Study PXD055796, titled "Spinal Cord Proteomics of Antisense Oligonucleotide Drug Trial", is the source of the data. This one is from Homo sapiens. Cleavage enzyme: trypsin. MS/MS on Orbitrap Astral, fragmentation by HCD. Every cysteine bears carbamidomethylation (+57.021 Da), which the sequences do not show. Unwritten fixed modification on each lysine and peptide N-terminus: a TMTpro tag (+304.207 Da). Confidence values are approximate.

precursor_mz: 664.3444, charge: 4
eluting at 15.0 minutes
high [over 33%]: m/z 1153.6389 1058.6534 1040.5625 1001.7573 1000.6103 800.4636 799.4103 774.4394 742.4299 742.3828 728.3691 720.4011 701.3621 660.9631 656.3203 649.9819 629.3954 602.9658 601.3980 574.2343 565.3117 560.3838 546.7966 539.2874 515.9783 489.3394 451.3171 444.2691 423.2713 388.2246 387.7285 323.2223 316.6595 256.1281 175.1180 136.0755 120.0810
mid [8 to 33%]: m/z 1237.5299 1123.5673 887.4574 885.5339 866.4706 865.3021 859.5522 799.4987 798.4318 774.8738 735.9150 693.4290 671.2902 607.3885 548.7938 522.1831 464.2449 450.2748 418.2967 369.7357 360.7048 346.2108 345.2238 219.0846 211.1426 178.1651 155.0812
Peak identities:
ion	m/z
y1	175.1180
y3	345.2238
y5	565.3117
y6	728.3691
y7	799.4103
y10	1040.5625
y11	1153.6389
b1	418.2967
b2	489.3394
b3	560.3838
b4	720.4011
immonium F	120.0810
immonium Y	136.0755
Potential peptides: {"LAACFLDSM(+15.99)ATLGLAAYGYGIR": 0.99}
Mods: oxidation on M9 | Elemental formula: C113[13C]7H189N27[15N]2O34S2 | Calculated monoisotopic mass: 2653.3569 Da | Precursor mass error: -3.2 ppm | Cleavages seen: 11 of 21 | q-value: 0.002 | Residues the ladder does not order: F5-T11, G13-A15, G18-Y19, G20-I21